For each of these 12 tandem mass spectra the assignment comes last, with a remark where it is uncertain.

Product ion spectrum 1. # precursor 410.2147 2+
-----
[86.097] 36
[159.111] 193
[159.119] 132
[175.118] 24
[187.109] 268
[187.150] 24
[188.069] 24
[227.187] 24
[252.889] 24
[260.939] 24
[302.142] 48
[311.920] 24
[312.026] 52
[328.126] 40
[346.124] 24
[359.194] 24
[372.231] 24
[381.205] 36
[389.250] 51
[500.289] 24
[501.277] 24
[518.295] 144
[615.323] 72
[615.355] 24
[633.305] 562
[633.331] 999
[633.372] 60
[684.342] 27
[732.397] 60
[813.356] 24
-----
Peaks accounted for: nothing assigned
Shortlist: unassigned

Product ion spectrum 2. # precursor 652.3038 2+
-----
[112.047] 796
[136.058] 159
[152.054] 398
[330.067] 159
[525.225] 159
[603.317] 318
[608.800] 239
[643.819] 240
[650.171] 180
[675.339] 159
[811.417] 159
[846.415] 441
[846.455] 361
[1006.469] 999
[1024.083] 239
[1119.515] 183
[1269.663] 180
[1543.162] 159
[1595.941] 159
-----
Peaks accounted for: 675.339 is y_6, 846.415 is y_8, 1119.515 is y_10, 608.800 is y_11 2+
Shortlist: {"SPIC(cam)GNSIGQDR": "75%"}

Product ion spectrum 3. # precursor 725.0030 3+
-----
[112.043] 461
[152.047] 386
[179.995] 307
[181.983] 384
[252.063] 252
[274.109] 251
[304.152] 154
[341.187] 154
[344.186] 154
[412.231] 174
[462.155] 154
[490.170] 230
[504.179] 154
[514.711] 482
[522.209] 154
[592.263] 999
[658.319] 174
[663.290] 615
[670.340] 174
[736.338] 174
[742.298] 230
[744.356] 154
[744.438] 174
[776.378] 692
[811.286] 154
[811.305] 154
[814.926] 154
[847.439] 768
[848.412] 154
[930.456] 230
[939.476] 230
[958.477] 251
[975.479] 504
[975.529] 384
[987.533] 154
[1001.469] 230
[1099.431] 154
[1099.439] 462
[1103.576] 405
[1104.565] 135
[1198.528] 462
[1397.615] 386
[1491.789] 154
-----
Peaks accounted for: 592.263 is y_5, 663.290 is y_6, 776.378 is y_7, 975.479 is y_9, 1099.431 is b_10, 1198.528 is b_11, 1397.615 is b_13, 504.179 is y_4-NH3, 811.286 is b_7-H2O, 1001.469 is b_10-H3PO4
Shortlist: {"LPS(ph)C(cam)GFSAQAVQALAAC(cam)GER": "40%", "LPSC(cam)GFS(ph)AQAVQALAAC(cam)GER": "20%"}
The peaks do not settle the modification site.

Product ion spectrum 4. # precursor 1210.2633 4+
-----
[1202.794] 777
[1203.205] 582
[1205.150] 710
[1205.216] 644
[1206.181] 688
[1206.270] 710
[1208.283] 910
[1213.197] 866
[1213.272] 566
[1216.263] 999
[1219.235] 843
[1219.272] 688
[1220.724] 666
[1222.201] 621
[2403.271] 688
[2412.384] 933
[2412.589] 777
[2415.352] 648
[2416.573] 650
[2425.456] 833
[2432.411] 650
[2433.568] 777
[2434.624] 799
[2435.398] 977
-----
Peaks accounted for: nothing assigned
Shortlist: unidentified

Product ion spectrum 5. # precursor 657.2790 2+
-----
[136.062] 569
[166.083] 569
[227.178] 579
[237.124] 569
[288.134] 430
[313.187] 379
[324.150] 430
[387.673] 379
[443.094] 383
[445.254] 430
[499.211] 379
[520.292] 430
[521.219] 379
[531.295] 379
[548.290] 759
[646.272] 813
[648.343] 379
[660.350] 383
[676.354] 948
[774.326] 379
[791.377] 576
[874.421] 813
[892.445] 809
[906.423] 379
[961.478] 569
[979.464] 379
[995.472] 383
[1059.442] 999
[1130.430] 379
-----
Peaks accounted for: 548.290 is y_4, 676.354 is y_5, 791.377 is y_6, 387.673 is y_6-NH3 2+
Shortlist: {"(ac)-AELS(ph)DQEMLR": "55%"}

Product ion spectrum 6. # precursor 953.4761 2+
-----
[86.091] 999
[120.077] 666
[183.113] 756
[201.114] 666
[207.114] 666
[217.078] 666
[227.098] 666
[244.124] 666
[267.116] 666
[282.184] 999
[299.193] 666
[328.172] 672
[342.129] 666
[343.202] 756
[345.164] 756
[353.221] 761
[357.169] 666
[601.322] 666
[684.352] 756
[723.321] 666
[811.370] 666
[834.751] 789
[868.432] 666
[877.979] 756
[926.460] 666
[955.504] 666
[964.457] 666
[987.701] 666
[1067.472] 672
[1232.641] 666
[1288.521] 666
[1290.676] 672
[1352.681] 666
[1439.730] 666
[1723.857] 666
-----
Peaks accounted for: 723.321 is y_6, 217.078 is b_2, 955.504 is b_8, 1352.681 is b_12-NH3
Shortlist: {"SEVAHRFKDLGEENFK": "50%"}

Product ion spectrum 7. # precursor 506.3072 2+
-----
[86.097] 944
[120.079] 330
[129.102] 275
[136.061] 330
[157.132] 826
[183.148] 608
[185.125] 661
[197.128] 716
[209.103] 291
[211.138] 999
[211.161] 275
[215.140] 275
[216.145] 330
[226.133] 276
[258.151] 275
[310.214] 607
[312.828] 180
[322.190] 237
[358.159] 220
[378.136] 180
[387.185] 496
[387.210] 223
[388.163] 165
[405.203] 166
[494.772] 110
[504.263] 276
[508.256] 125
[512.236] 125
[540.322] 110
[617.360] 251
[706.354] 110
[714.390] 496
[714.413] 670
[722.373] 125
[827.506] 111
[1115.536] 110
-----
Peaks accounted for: 405.203 is y_3, 617.360 is y_5, 714.413 is y_6, 827.506 is y_7, 258.151 is y_2-H2O, 387.185 is y_3-H2O, 157.132 is a_2, 86.097 is L/I immonium
Shortlist: {"ALLPLVEEK": "95%"}
PTMs: none
Calculated monoisotopic mass: 1010.6012 Da
Mass error: -1.3 ppm
Intensity explained: 30%
Protein match: Pyruvate dehydrogenase [ubiquinone] (poxB, P07003)
Location: 318-326
Protein's organism: Escherichia coli

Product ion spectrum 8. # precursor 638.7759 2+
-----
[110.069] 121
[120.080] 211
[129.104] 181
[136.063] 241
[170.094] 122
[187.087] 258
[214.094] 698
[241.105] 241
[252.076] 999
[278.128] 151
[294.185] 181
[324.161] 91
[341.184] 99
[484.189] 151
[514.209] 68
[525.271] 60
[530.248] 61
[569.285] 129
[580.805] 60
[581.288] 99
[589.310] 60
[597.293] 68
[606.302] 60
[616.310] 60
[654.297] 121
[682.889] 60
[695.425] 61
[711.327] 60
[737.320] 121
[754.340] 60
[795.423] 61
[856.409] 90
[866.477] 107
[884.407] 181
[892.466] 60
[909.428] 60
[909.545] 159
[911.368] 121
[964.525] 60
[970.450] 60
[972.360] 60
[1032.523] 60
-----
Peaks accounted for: nothing assigned
Shortlist: unidentified

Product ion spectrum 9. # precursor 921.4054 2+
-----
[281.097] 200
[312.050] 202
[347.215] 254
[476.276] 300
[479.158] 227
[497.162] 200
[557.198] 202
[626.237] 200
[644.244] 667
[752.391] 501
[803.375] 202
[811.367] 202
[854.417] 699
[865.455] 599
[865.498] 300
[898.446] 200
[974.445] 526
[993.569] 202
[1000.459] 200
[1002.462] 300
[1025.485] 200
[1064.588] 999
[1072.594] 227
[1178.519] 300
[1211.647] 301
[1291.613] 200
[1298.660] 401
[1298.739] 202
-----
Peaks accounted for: nothing assigned
Shortlist: unidentified

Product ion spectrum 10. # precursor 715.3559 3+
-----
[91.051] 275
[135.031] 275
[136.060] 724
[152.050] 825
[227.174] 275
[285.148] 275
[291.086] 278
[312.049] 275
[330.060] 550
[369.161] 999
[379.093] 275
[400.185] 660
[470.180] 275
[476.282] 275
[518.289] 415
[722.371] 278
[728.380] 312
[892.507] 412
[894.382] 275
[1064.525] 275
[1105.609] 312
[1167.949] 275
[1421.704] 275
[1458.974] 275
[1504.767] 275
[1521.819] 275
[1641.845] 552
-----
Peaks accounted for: nothing assigned
Shortlist: unassigned

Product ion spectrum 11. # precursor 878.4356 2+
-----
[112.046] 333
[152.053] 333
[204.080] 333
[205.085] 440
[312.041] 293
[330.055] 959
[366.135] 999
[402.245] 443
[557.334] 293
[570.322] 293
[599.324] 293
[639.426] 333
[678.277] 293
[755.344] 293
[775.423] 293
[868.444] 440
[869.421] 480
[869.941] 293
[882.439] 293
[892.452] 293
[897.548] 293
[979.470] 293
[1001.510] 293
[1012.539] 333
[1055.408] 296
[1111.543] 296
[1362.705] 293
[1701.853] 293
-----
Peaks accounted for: 402.245 is y_3, 755.344 is y_6, 868.444 is y_7, 1001.510 is b_9, 979.470 is y_8-NH3, 869.421 is precursor-H2O 2+
Shortlist: {"TNNDTTLQLS(ph)SVLNR": "25%", "TNNDTTLQLSS(ph)VLNR": "20%"}
The peaks do not settle the modification site.

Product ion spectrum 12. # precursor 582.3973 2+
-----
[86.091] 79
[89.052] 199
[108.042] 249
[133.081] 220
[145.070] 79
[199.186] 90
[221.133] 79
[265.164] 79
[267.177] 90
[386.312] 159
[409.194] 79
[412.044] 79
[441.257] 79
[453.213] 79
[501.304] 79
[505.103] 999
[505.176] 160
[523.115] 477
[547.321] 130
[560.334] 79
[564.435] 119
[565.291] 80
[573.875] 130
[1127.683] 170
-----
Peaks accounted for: nothing assigned
Shortlist: unidentified

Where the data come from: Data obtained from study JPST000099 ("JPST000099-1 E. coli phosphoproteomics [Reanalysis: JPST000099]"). Taxonomy: Escherichia coli. Digestion of the proteins employed trypsin. Recorded on TripleTOF 5600.